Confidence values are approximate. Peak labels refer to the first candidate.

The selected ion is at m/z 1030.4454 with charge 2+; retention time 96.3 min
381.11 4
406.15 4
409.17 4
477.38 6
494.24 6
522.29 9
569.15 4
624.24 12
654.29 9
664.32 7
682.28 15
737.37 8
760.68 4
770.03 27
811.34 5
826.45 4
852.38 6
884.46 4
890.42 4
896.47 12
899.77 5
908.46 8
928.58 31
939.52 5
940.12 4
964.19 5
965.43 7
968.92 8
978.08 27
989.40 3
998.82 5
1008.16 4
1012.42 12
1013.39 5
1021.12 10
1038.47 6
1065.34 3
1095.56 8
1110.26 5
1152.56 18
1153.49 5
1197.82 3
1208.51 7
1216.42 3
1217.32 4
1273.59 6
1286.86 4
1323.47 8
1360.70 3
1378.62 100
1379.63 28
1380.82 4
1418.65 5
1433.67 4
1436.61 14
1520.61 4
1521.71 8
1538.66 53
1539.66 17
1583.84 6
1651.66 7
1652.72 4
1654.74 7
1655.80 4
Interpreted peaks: 406.15 = y3, 624.24 = y5, 737.37 = y6, 852.38 = y7, 1038.47 = y9, 1095.56 = y10, 1152.56 = y11, 1378.62 = y13, 1538.66 = y14, 770.03 = y14^2, 1651.66 = y15, 826.45 = y15^2, 928.58 = y17^2, 409.17 = b4, 522.29 = b5, 682.28 = b6, 908.46 = b8, 965.43 = b9, 1208.51 = b12, 1323.47 = b13, 1436.61 = b14, 1583.84 = b15, 1654.74 = b16, 896.47 = b17^2, 978.08 = b18^2, 1360.70 = y13-H2O, 1520.61 = y14-H2O, 664.32 = b6-H2O, 890.42 = b8-H2O, 1418.65 = b14-H2O, 968.92 = b18-H2O^2, 381.11 = a4, 494.24 = a5, 654.29 = a6, 1021.12 = prec-H2O^2, 1153.49 = y11 13C, 1379.63 = y13 13C, 1539.66 = y14 13C, 1652.72 = y15 13C, 1655.80 = b16 13C
Candidates, best first:
1. GFGFIC[Carbamidomethyl]PEGGGEDIFAHYS, probability 99%
Elemental formula: C94H126N22O29S | Precursor mass error: -0.9 ppm | Intensity explained: 82% | Bonds covered: 14 of 18 | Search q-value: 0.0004 | Source protein: Cold shock-like protein CspD (cspD, P0A970) | Taxon: Escherichia coli | Peptide ends: one end was not made by the enzyme | Order not shown by the fragments: G1-F2, G3-F4, P7-E8, G11-E12

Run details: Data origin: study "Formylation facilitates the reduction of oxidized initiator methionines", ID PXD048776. Taxon: Escherichia coli. In vitro reduction of oxidized formylated substrate by MsrA or MsrB; peptides analysed on a 30 cm C18 nanoLC column with an Easy nLC-1200 coupled to an Orbitrap Fusion Lumos, positive mode, data-dependent acquisition with CID ion-trap MS2. Sample details: method: C18 nanoLC, Orbitrap Fusion Lumos, positive mode, DDA CID. Enzyme used for proteolysis: trypsin. How were the ions fragmented? By CID. Fragments were measured at unit resolution, so match them within 0.5 m/z.